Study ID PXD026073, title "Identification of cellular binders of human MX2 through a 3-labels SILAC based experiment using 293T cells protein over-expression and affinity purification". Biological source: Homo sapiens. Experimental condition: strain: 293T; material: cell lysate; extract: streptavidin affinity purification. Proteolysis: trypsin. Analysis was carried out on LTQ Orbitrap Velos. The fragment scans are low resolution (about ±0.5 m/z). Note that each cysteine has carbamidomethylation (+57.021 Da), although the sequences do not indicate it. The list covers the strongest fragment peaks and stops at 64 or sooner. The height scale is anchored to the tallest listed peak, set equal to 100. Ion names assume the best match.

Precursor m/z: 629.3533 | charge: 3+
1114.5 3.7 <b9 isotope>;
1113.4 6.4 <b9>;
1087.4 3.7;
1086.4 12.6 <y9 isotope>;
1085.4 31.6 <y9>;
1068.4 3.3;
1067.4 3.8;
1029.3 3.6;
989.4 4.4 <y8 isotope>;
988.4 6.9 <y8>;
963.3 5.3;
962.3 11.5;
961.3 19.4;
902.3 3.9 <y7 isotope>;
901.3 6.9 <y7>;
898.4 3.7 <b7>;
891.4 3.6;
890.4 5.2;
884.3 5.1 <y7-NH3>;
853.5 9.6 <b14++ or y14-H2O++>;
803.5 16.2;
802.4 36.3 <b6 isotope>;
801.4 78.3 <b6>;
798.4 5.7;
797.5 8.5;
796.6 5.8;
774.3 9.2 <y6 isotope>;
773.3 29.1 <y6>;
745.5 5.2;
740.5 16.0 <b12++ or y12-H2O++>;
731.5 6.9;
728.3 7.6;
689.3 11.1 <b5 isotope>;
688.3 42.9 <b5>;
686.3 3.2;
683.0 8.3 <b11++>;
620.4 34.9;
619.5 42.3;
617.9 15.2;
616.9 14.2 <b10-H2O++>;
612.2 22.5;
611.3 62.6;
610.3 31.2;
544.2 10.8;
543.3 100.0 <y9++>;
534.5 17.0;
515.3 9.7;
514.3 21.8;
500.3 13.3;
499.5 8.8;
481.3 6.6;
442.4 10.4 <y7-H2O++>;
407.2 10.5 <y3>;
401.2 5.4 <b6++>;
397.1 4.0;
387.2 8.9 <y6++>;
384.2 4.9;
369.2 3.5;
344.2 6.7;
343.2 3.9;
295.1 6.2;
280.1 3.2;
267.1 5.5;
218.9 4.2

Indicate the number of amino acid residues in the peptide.
The peptide is 15 residues long.

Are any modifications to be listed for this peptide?
Yes, it has a heavy SILAC label on R1 and a heavy SILAC label on R15.

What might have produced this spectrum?
R(+6)EPWLLPSQHNDIIR(+6) (confident, 99%)

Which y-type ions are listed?
y3, y6, y7, y8 and y9.

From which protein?
Neutral alpha-glucosidase AB (GANAB, Q14697), residues 684 to 698.

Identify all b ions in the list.
b5, b6, b7, b9 and b11.

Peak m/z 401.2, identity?
m/z 401.2 is identified as b6++, representing the first 6 residues (REPWLL), charge 2+.